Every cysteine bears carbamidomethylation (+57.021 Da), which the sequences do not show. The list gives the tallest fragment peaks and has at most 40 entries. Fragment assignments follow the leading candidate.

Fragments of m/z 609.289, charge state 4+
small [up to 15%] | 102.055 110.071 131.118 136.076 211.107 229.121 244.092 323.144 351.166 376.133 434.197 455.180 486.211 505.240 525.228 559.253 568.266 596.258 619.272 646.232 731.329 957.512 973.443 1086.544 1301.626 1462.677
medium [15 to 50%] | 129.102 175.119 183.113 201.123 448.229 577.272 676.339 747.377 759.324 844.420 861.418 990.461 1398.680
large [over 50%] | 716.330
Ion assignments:
102.055 → immonium E
110.071 → immonium H
136.076 → immonium Y
175.119 → y1
323.144 → ANH internal
376.133 → PM[Oxidation]M internal
434.197 → y4
505.240 → y5
568.266 → a5
596.258 → b5
619.272 → y6
716.330 → y7
731.329 → a6
759.324 → b6
844.420 → y8
957.512 → y9
973.443 → b8
1086.544 → y10
Sequence: ICANHYITPM[Oxidation]MELKPNAGSDR
Confidence: possible
Competing matches: ICANHYITPMM[Oxidation]ELKPNAGSDR (possible)
Precursor neutral mass: 2433.127 Da

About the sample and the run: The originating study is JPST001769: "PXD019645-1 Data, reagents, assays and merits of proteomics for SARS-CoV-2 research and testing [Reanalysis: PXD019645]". For digestion, trypsin was used. Instrument used: Orbitrap Fusion Lumos.